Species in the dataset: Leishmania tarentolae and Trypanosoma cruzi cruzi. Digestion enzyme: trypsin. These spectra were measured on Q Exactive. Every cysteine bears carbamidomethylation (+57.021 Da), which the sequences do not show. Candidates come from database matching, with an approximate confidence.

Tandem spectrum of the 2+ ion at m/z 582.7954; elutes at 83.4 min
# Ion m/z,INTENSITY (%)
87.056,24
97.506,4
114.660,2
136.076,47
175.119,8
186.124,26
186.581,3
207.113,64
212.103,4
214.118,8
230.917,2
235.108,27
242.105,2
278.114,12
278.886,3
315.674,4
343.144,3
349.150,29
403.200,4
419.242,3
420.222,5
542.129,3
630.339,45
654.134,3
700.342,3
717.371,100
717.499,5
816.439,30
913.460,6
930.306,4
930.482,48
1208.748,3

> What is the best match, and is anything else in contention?
AYNVSPNMLR
Confidence: 0.99
Other possibilities: none close

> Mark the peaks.
y(1) 175.12
y(3) 419.24
y(5) 630.34
y(5)^2 315.67
y(6) 717.37
y(7) 816.44
y(8) 930.48
b(2) 235.11
b(3) 349.15
y(6)-NH3 700.34
y(8)-NH3 913.46
a(2) 207.11
internal-NV-CO 186.12
internal-PN 212.10
internal-NV 214.12
internal-YN 278.11
internal-PNM 343.14
imm. N 87.06
imm. Y 136.08

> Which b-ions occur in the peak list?
b2 and b3.

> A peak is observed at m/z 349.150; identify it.
Ion b(3) is the peak at m/z 349.150: the first 3 residues (AYN), charge 1+.

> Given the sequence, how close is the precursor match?
The m/z calculates to 582.7951, so the error is +0.4 ppm.

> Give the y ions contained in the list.
y1, y3, y5, y6, y7 and y8.